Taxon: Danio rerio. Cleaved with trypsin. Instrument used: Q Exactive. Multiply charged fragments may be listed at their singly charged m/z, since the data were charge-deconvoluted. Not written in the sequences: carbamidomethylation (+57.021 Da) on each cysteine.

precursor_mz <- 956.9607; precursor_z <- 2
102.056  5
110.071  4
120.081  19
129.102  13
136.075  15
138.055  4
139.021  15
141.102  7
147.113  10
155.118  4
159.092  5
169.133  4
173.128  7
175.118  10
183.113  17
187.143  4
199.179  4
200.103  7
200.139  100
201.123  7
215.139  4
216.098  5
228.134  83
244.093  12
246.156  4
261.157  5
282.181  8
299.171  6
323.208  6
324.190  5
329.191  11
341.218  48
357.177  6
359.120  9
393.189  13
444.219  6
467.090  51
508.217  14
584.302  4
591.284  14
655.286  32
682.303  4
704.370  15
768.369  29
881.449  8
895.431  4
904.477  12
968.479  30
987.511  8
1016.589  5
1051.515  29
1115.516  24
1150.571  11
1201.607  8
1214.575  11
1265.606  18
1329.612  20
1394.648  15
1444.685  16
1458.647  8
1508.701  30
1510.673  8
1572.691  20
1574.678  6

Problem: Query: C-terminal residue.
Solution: R (arginine).

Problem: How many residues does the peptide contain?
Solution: Residue count: 16.

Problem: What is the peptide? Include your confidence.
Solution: NLINEDVM[+15.9949]SLLFDM[+15.9949]AR
How sure: 99%
Not ruled out: none found

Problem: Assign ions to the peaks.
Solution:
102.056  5 [Imm-E]
110.071  4 [n/a]
120.081  19 [Imm-F]
129.102  13 [n/a]
136.075  15 [n/a]
138.055  4 [n/a]
139.021  15 [n/a]
141.102  7 [n/a]
147.113  10 [n/a]
155.118  4 [n/a]
159.092  5 [n/a]
169.133  4 [n/a]
173.128  7 [internal SL-CO]
175.118  10 [y1]
183.113  17 [internal SL-H2O]
187.143  4 [n/a]
199.179  4 [n/a]
200.103  7 [n/a]
200.139  100 [a2]
201.123  7 [internal SL]
215.139  4 [n/a]
216.098  5 [internal NE-CO]
228.134  83 [b2]
244.093  12 [internal NE]
246.156  4 [y2]
261.157  5 [internal LF]
282.181  8 [n/a]
299.171  6 [n/a]
323.208  6 [b3-H2O]
324.190  5 [b3-NH3]
329.191  11 [y3-CH4SO]
341.218  48 [b3]
357.177  6 [internal INE]
359.120  9 [internal NED]
393.189  13 [y3]
444.219  6 [y4-CH4SO]
467.090  51 [n/a]
508.217  14 [y4]
584.302  4 [b5]
591.284  14 [y5-CH4SO]
655.286  32 [y5]
682.303  4 [b6-NH3]
704.370  15 [y6-CH4SO]
768.369  29 [y6]
881.449  8 [y7]
895.431  4 [n/a]
904.477  12 [n/a]
968.479  30 [y8]
987.511  8 [n/a]
1016.589  5 [n/a]
1051.515  29 [y9-CH4SO]
1115.516  24 [y9]
1150.571  11 [n/a]
1201.607  8 [n/a]
1214.575  11 [y10]
1265.606  18 [n/a]
1329.612  20 [y11]
1394.648  15 [y12-CH4SO]
1444.685  16 [n/a]
1458.647  8 [y12]
1508.701  30 [y13-CH4SO]
1510.673  8 [n/a]
1572.691  20 [y13]
1574.678  6 [n/a]

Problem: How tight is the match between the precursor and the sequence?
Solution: The computed m/z is 956.9608; the error is therefore -0.1 ppm.

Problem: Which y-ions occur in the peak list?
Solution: y1, y2, y3, y4, y5, y6, y7, y8, y9, y10, y11, y12 and y13.

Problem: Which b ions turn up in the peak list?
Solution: b2, b3 and b5.

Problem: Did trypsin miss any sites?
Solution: The peptide contains none.